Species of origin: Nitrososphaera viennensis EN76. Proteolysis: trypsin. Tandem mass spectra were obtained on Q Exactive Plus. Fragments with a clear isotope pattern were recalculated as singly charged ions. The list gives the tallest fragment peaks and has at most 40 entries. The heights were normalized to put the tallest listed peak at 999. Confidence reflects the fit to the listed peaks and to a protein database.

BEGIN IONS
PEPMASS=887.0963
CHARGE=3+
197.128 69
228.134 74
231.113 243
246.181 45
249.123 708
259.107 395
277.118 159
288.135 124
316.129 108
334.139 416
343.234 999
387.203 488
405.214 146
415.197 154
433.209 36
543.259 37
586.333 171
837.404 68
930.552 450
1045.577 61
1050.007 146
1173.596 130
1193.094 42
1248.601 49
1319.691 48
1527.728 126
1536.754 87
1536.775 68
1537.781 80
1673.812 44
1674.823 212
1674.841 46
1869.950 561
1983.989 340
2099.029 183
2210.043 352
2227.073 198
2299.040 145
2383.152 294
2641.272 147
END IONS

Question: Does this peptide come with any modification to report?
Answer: Yes, this peptide has carbamidomethylation on C13.

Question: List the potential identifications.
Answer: EFGVQDNPVHSMC[+57.0215]IDGNRFIPVK (secure, 99%)

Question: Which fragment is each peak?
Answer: 197.128 int(PV) | 228.134 int(VQ) | 246.181 y2 | 249.123 a2 | 259.107 b2-H2O | 277.118 b2 | 316.129 b3-H2O | 334.139 b3 | 343.234 y3 | 405.214 a4 | 415.197 b4-H2O | 433.209 b4 | 543.259 b5-H2O | 837.404 y14²⁺ | 930.552 y8 | 1045.577 y9 | 1050.007 y18²⁺ | 1536.775 y13 | 1537.781 y13 iso1 | 1673.812 y14 | 1869.950 y16 | 1983.989 y17 | 2099.029 y18 | 2210.043 y19-NH3 | 2227.073 y19 | 2299.040 b20-H2O | 2383.152 y21

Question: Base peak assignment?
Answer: The ion observed at m/z 343.234 is y3. It represents the last 3 residues (PVK), charge 1+.